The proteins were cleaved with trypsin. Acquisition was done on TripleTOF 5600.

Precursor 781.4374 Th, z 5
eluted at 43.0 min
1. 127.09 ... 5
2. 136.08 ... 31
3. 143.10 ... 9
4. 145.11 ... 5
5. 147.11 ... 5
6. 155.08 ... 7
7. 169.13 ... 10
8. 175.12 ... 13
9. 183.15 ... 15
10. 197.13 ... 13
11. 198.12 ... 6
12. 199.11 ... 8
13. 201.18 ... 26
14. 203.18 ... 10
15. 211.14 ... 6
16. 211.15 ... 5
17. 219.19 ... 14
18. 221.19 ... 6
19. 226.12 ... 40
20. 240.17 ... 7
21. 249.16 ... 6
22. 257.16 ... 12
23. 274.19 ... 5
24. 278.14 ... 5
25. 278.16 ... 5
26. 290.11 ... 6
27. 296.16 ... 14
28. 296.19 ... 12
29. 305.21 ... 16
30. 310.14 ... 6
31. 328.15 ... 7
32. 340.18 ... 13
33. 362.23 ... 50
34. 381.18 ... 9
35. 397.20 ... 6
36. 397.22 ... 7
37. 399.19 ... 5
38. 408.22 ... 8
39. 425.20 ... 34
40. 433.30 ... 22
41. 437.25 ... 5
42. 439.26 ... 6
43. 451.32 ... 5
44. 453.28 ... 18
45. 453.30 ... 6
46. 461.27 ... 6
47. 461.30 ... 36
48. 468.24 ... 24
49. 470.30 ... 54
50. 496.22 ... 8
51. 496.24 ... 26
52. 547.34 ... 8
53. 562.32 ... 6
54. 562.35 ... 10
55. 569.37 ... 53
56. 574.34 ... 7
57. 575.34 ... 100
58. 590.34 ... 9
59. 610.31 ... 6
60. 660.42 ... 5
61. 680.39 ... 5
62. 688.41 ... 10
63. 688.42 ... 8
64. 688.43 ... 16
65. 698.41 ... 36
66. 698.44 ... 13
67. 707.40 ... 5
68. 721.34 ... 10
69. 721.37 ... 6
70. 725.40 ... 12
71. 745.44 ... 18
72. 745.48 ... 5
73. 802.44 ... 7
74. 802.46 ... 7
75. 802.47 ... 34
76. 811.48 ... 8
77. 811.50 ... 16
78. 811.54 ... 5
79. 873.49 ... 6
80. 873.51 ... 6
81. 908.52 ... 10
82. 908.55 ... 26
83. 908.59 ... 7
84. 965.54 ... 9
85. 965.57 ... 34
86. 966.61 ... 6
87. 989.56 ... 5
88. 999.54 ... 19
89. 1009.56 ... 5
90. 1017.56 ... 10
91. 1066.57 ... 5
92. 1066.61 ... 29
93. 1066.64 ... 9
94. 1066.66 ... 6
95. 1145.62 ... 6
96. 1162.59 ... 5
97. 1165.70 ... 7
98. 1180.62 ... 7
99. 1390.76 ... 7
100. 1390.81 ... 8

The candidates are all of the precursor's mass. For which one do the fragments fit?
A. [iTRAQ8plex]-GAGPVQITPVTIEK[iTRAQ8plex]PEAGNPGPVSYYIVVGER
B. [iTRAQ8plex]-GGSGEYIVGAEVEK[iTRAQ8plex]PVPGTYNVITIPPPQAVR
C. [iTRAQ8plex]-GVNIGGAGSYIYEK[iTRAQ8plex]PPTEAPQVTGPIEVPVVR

Option C.

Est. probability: 0.99
Marked peaks:
  175.12 y1
  274.19 y2
  470.30 y4
  569.37 y5
  698.41 y6
  811.50 y7
  908.55 y8
  965.57 y9
  1066.64 y10
  1165.70 y11
  1390.81 y13
  908.52 y22³⁺
  362.23 b1
  461.30 b2
  575.34 b3
  688.43 b4
  745.44 b5
  802.47 b6
  873.51 b7
  1017.56 b9
  1180.62 b10
  1009.56 b14²⁺
  257.16 y2-NH3
  453.28 y4-NH3
  574.34 y11-H2O²⁺
  999.54 b9-H2O
  433.30 a2
  989.56 a9
  127.09 int GP-CO
  155.08 int GP
  169.13 int VP-CO
  197.13 int VP
  198.12 int PQ-CO
  199.11 int PT
  226.12 int PQ
  296.16 int PPT
  296.19 int VPV
  328.15 int PTE
  340.18 int PIE
  399.19 int PTEA
  425.20 int PPTE
  439.26 int PIEV
  496.24 int PPTEA
  562.35 int EK[iTRAQ8plex]
  136.08 immonium Y
  305.21 whole tag